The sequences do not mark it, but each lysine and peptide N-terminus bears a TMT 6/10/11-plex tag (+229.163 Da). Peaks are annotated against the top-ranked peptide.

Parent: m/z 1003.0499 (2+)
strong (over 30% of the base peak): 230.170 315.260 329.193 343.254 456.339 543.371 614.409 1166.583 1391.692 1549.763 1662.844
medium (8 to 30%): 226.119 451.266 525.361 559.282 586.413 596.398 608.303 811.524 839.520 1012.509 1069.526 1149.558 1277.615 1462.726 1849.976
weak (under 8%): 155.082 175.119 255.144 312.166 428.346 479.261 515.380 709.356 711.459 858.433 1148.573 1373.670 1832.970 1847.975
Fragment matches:
y14: 1391.692
b3: 543.371
y12: 1166.583
intact tag: 230.170
b1: 343.254
b4: 614.409
b2: 456.339
y16: 1549.763
a1: 315.260
y3: 329.193
y17: 1662.844
b6: 839.520
a4: 586.413
y5: 559.282
b4-H2O: 596.398
y12-NH3: 1149.558
y15: 1462.726
b3-H2O: 525.361
y10: 1012.509
a6: 811.524
y13-NH3: 1277.615
PQ internal: 226.119
y11: 1069.526
a3: 515.380
PGPGGI internal: 479.261
y1: 175.119
y2-NH3: 255.144
b5: 711.459
y8: 858.433
y12-H2O: 1148.573
PG internal: 155.082
y3-NH3: 312.166
y14-H2O: 1373.670
a2: 428.346
Interpretation: ILSAPQPGPGGIETEGPR - 99%
Molecular formula: C85[13C]4H146N23[15N]O28
Mass error: +0.5 ppm
Bonds covered: 12 of 17
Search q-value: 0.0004
Observed mass: 2004.085 Da
Order not fixed by the main ion series: P9-G10, G11-E13, T14-E15, G16-P17

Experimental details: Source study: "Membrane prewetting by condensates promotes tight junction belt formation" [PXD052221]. The sample originates from Canis lupus familiaris. The sample: strain: MDCK-II. The digestion used trypsin. For these measurements the instrument was Orbitrap Fusion Lumos.